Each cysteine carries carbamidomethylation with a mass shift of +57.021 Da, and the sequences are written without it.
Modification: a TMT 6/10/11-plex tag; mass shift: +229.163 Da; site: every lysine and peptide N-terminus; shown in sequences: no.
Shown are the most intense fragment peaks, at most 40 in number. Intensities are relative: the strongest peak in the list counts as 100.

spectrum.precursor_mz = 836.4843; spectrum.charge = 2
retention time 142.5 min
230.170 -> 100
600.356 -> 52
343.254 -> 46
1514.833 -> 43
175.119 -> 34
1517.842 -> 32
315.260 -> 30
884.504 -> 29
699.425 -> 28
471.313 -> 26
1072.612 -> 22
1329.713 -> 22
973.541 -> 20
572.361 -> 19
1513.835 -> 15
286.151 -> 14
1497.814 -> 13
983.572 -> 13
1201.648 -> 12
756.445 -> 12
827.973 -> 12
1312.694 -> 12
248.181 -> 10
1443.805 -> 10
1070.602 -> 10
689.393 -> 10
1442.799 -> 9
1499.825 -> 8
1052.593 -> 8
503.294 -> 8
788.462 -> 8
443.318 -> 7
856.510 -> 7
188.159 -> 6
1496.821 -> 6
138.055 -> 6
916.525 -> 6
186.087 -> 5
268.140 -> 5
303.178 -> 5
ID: LQEVGQVSVSLQR
Conf.: 99%
Mods: only the fixed ones
Molecular formula: C69[13C]4H127N20[15N]O23
Monoisotopic mass: 1670.9518 Da
Precursor mass error: +1.3 ppm
Share of listed intensity explained: 78%
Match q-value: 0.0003
Source protein: Integrin alpha-V (ITGAV, P06756)
Order not shown by the fragments: S10-L11
Assigned peaks: 230.170 = tag ion, 600.356 = b3+, 343.254 = b1+, 175.119 = y1+, 315.260 = a1+, 884.504 = b6+, 699.425 = b4+, 471.313 = b2+, 1072.612 = y10+, 1329.713 = y12+, 973.541 = y9+, 572.361 = a3+, 286.151 = y2-NH3+, 983.572 = b7+, 1201.648 = y11+, 756.445 = b5+, 827.973 = precursor-NH3++, 1312.694 = y12-NH3+, 1070.602 = b8+, 689.393 = y6+, 1052.593 = b8-H2O+, 503.294 = y4+, 788.462 = y7+, 443.318 = a2+, 856.510 = a6+, 916.525 = y8+, 186.087 = int GQ, 303.178 = y2+

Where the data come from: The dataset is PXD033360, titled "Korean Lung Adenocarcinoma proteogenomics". Source species: Homo sapiens. Experimental condition: material: lung tissue; clinical group: never-smoker lung adenocarcinoma without EGFR or ALK alteration; extract: tryptic peptides, high-pH reversed-phase fraction, global proteome; fraction: 23. Digestion enzyme: trypsin. Acquisition details: instrument Q Exactive, fragmentation HCD.